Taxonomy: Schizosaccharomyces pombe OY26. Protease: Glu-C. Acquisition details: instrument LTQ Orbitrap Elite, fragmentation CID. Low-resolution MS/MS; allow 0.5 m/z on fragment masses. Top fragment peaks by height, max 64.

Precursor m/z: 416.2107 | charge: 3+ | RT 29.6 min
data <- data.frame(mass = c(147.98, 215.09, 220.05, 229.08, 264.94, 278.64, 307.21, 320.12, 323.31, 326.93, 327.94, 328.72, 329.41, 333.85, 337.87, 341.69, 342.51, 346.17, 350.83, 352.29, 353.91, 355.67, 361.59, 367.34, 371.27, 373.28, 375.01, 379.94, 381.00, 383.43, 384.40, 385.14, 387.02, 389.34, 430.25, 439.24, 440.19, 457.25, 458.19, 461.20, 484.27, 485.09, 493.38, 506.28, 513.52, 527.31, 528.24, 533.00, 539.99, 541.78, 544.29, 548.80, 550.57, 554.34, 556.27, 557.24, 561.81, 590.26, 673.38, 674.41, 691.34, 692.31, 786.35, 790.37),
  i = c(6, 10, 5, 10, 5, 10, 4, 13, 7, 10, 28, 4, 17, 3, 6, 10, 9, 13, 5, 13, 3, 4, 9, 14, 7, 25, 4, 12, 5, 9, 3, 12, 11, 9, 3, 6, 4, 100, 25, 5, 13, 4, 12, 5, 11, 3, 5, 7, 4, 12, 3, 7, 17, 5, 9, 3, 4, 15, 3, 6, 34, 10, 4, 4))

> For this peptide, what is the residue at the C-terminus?
Glutamate [E].

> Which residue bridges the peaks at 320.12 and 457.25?
The spacing comes out at 137.13. That corresponds to histidine (H), residue mass 137.06.

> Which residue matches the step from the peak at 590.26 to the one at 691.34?
A difference of 101.08 is observed; it matches threonine (T), residue mass 101.05.

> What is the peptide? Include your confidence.
RYHVTEKANE
Confidence: 99%

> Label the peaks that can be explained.
147.98: y1, 229.08: b3^2, 278.64: b4^2, 320.12: b2, 329.41: b5^2 or b8^3, 346.17: y6^2, 367.34: b9^3, 439.24: b3-18, 457.25: b3, 458.19: b3 13C, 461.20: y4, 484.27: b8-18^2, 493.38: b8^2, 550.57: b9^2, 556.27: b4, 557.24: b4 13C, 590.26: y5, 691.34: y6, 692.31: y6 13C, 786.35: b6, 790.37: y7

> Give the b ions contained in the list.
b2, b3, b4, b6, b8 and b9.

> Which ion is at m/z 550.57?
m/z 550.57 is labelled b9^2, which refers to the first 9 residues (RYHVTEKAN), charge 2+.

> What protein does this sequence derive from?
Protein vip1 (vip1, P87216), residues 152 to 161.

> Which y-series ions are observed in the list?
y1, y4, y5, y6 and y7.